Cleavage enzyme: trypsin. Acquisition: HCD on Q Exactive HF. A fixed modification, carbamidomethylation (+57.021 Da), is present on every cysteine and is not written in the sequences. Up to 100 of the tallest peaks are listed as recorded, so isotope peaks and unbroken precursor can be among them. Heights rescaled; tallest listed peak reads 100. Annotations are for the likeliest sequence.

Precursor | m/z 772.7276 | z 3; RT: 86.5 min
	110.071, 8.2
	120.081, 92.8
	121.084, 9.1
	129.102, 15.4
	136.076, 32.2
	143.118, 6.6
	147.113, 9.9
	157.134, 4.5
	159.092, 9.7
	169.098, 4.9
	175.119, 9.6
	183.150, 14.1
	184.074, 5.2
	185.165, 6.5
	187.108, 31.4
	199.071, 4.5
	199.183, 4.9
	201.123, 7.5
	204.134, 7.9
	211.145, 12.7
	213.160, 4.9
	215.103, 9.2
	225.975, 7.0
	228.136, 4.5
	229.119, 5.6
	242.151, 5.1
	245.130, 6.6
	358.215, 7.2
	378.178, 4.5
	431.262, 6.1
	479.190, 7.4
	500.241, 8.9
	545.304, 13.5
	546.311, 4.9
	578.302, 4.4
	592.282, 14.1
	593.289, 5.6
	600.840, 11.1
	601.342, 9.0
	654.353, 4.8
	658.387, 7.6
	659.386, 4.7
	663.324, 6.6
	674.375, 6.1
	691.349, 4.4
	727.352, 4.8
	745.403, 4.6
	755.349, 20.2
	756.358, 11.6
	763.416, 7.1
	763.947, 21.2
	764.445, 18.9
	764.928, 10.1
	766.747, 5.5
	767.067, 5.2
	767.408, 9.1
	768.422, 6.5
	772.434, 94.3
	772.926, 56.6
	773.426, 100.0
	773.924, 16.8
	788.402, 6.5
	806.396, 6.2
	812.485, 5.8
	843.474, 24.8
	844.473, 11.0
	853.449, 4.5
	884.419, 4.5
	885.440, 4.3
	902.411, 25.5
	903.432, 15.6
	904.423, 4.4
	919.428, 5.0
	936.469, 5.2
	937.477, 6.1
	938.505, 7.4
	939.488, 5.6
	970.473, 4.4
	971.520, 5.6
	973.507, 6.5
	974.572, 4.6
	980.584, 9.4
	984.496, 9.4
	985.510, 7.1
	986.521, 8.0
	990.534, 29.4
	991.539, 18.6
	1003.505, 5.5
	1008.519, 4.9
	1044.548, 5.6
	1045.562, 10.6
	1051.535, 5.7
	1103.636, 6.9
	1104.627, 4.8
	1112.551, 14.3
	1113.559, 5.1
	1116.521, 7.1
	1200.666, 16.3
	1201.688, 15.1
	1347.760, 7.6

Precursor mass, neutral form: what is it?
2315.161 Da, from (m/z − 1.00728) × 3.

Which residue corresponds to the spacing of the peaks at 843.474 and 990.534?
The spacing of 147.060 matches phenylalanine (F), whose residue mass is 147.068.

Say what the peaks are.
y1 = 147.113, y2 = 204.134, y4 = 431.262, y5 = 545.304, y6 = 658.387, y8 = 843.474, y9 = 990.534, y10 = 1103.636, y11 = 1200.666, y11++ = 600.840, y12 = 1347.760, y12++ = 674.375, y18++ = 1051.535, b2 = 215.103, b9 = 1116.521, y1-H2O = 129.102, y9-NH3 = 973.507, a2 = 187.108, precursor-NH3+++ = 767.067, FPL internal = 358.215, PFSM(+15.99)I internal = 592.282, PFSM(+15.99)IY internal = 755.349, F immonium = 120.081, Y immonium = 136.076, F immonium isotope = 121.084, y5 isotope = 546.311, PFSM(+15.99)I internal isotope = 593.289, y11++ isotope = 601.342, y6 isotope = 659.386, PFSM(+15.99)IY internal isotope = 756.358, precursor-NH3+++ isotope = 767.408, y8 isotope = 844.473, y9 isotope = 991.539

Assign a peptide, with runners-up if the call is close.
DVPFSM(+15.99)IYFPLFANLNNLGK (0.99)

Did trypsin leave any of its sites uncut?
No site was missed.

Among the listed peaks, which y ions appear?
y1, y2, y4, y5, y6, y8, y9, y10, y11, y12 and y18.

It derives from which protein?
Mitochondrial glutamate carrier 2 (F2P81_006927, A0A6A4T851), residues 1045 to 1064; number of other genes with the same peptide: 1.